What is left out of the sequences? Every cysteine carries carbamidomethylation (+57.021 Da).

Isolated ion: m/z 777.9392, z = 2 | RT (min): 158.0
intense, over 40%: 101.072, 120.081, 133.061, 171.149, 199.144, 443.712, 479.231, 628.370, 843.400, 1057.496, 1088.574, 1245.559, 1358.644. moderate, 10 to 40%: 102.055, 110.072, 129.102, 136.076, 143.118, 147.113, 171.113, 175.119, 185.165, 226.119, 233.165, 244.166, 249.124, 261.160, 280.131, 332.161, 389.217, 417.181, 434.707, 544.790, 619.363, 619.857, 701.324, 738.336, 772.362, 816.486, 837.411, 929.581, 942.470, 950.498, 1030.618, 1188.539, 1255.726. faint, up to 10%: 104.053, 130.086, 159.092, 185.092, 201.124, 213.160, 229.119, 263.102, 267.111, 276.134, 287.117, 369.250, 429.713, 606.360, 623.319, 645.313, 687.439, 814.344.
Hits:
- GLEPQTIESINLLK 40%
- GLEPQTIESINILK 40%
- GLEPQTLESINLLK 15%
Measured neutral mass: 1553.864 Da
Identified fragments (first sequence):
y1	147.113
y6	687.439
y7	816.486
y8	929.581
y9	1030.618
y11	1255.726
y11^2+	628.370
b2	171.113
y1-H2O	129.102
y1-NH3	130.086
y11-H2O^2+	619.363
y11-NH3^2+	619.857
a2	143.118
imm Q	101.072
imm E	102.055

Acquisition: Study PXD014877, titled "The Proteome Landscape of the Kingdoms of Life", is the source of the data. The sample was digested using trypsin. MS/MS on Q Exactive, fragmentation by HCD.